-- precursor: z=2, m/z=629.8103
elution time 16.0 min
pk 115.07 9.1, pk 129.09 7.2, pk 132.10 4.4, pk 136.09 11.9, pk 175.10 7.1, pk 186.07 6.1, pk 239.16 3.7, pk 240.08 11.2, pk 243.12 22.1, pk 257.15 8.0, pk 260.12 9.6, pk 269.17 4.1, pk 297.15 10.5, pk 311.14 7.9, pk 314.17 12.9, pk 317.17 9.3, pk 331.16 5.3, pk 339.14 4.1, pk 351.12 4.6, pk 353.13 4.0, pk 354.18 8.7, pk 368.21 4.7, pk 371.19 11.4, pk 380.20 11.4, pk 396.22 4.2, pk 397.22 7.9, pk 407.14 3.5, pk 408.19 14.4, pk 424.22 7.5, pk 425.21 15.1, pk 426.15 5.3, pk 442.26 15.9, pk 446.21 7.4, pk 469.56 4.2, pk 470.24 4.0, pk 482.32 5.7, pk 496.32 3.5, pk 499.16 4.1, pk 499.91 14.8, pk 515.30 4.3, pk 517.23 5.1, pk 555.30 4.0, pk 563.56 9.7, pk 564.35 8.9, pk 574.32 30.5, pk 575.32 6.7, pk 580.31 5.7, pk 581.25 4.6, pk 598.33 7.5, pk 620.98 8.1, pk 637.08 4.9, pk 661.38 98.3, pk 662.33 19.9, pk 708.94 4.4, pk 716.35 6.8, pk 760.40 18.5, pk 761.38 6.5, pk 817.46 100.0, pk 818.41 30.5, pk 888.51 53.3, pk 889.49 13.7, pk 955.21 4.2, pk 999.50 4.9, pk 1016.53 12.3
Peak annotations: y1 +R = 175.10; y3 +AA = 317.17; y4 +E = 446.21; y5 +A = 517.23; y6 +G = 574.32; y7 +S = 661.38; y7++ = 331.16; y8 +V = 760.40; y9 +G = 817.46; y10 +A = 888.51; y11 +Q = 1016.53; b2 +GG = 115.07; b3 +Q = 243.12; b4 +Q = 371.19; b5 +A = 442.26; b6 +G = 499.16; b7 +V = 598.33; y11-NH3 = 999.50; y11-H2O++ = 499.91; b4-H2O = 353.13; b4-NH3 = 354.18; b5-H2O = 424.22; b5-NH3 = 425.21; b6-NH3 = 482.32; b7-H2O = 580.31; precursor-H2O++ = 620.98; b5-NH3 13C = 426.15; y6 13C = 575.32; y7 13C = 662.33; y8 13C = 761.38; y9 13C = 818.41; y10 13C = 889.49
What it could be:
1. GGQQAGVSGAEAAR (99%)
Molecular formula: C49H83N19O20
Calculated mass: 1257.6062 Da
Intensity explained: 73%
Protein: HlyD family secretion protein (N4G62_03780, A0ABU5LMJ3)
Residues: 231-244
Measured neutral mass: 1257.606 Da
Order not fixed by the main ion series: none

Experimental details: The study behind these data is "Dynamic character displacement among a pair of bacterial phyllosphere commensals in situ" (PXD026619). Species listed for the study: Rhizobium sp. Leaf68 and Sphingomonas sp. Leaf257. For digestion, trypsin was used. Which instrument and fragmentation? Orbitrap Fusion and HCD. Fragment m/z values are accurate only to about 0.5.